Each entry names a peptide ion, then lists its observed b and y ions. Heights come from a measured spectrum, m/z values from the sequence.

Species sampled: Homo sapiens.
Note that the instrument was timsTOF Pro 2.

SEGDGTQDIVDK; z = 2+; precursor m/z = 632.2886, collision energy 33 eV
{217.082, 76} <b2>
{262.140, 7} <y2>
{274.103, 68} <b3>
{361.208, 100} <y3>
{389.130, 73} <b4>
{474.292, 95} <y4>
{589.319, 76} <y5>
{717.378, 67} <y6>
{818.425, 50} <y7>
{875.447, 84} <y8>
{903.369, 52} <b9>
{990.474, 65} <y9>
{1002.437, 38} <b10>
{1047.495, 38} <y10>

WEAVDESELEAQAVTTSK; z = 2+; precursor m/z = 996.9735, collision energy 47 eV
{316.129, 100} <b2>
{387.166, 72} <b3>
{436.240, 66} <y4>
{535.309, 50} <y5>
{601.262, 71} <b5>
{606.346, 77} <y6>
{730.304, 47} <b6>
{734.404, 56} <y7>
{805.441, 64} <y8>
{934.484, 54} <y9>
{946.379, 50} <b8>
{1047.568, 37} <y10>
{1176.611, 48} <y11>
{1188.505, 31} <b10>
{1259.543, 22} <b11>
{1263.643, 72} <y12>
{1606.781, 21} <y15>

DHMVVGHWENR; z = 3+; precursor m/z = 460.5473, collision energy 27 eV
{253.093, 30} <b2>
{289.162, 33} <y2>
{371.175, 75} <y5 2+>
{384.134, 65} <b3>
{399.686, 33} <y6 2+>
{418.204, 57} <y3>
{449.220, 48} <y7 2+>
{483.202, 56} <b4>
{498.754, 81} <y8 2+>
{564.274, 54} <y9 2+>
{582.270, 26} <b5>
{603.261, 32} <b10 2+>
{604.284, 100} <y4>
{639.292, 30} <b6>
{741.343, 21} <y5>
{776.351, 20} <b7>
{798.364, 41} <y6>
{897.433, 28} <y7>
{996.501, 20} <y8>
{1091.473, 15} <b9>

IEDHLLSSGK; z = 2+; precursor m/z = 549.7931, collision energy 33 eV
{243.134, 62} <b2>
{291.166, 82} <y3>
{358.161, 37} <b3>
{378.198, 97} <y4>
{491.282, 69} <y5>
{495.220, 40} <b4>
{604.366, 70} <y6>
{608.304, 52} <b5>
{721.388, 36} <b6>
{741.425, 100} <y7>
{808.420, 20} <b7>
{856.452, 73} <y8>
{895.452, 41} <b8>
{952.473, 19} <b9>
{985.495, 41} <y9>

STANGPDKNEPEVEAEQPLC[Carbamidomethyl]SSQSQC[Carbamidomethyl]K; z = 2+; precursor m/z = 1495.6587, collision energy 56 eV
{643.268, 46} <b7>
{824.357, 100} <y7>
{1014.449, 73} <b10>
{1194.524, 35} <y10>
{1322.583, 40} <y11>

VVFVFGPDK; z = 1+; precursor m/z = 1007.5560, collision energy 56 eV
{262.140, 26} <y2>
{346.213, 55} <b3>
{359.193, 88} <y3>
{416.214, 100} <y4>
{445.281, 86} <b4>
{563.282, 88} <y5>
{592.349, 26} <b5>
{649.371, 20} <b6>
{662.351, 76} <y6>
{809.419, 79} <y7>
{861.451, 17} <b8>
{908.488, 28} <y8>